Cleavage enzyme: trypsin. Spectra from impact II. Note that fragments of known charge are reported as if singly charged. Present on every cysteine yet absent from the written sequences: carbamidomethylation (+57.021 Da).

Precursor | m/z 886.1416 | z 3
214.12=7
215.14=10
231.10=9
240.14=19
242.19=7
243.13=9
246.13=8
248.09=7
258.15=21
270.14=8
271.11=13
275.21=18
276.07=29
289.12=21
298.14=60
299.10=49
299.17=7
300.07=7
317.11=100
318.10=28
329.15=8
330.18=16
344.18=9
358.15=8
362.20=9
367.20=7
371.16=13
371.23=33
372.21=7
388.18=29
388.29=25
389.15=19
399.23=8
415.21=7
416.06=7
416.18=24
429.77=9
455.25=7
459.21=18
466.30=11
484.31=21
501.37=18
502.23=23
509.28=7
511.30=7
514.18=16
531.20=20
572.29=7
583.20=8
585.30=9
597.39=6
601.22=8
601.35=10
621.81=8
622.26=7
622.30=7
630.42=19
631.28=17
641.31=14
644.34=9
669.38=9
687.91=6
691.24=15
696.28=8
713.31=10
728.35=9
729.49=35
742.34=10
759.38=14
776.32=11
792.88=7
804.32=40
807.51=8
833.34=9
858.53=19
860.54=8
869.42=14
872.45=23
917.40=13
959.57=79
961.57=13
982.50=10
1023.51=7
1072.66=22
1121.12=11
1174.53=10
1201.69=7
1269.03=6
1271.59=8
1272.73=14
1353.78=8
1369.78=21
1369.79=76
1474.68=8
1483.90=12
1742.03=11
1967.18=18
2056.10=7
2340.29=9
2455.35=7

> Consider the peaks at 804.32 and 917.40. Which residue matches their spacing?
The spacing of 113.08 matches leucine or isoleucine (L/I), whose residue mass is 113.08.

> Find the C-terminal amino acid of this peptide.
Lysine [K].

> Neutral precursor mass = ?
It comes to 2655.403 Da, via (m/z − 1.00728) × 3.

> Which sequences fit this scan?
- DSNVDCIIEKLPAEITEVELLKK 0.99

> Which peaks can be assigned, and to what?
275.21 = y2, 388.29 = y3, 501.37 = y4, 630.42 = y5, 729.49 = y6, 858.53 = y7, 429.77 = y7 2+, 959.57 = y8, 1072.66 = y9, 1201.69 = y10, 601.35 = y10 2+, 1272.73 = y11, 1369.79 = y12, 1121.12 = y19 2+, 2340.29 = y20, 317.11 = b3, 416.18 = b4, 531.20 = b5, 691.24 = b6, 804.32 = b7, 917.40 = b8, 1174.53 = b10, 728.35 = b13 2+, 792.88 = b14 2+, 299.10 = b3-H2O, 514.18 = b5-NH3, 289.12 = a3, 388.18 = a4, 776.32 = a7, 215.14 = internal IT, 242.19 = internal KL, 243.13 = internal IE, 276.07 = internal DC, 329.15 = internal NVD, 371.23 = internal IEK, 389.15 = internal DCI, 459.21 = internal TEVE, 484.31 = internal IIEK, 502.23 = internal DCII, 641.31 = internal PAEITE

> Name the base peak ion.
m/z 317.11, ion b3, the first 3 residues (DSN), charge 1+.

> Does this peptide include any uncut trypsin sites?
Missed after K10 and K22; count 2.

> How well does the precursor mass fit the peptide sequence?
Theory gives m/z 886.1420; the error is then -0.4 ppm.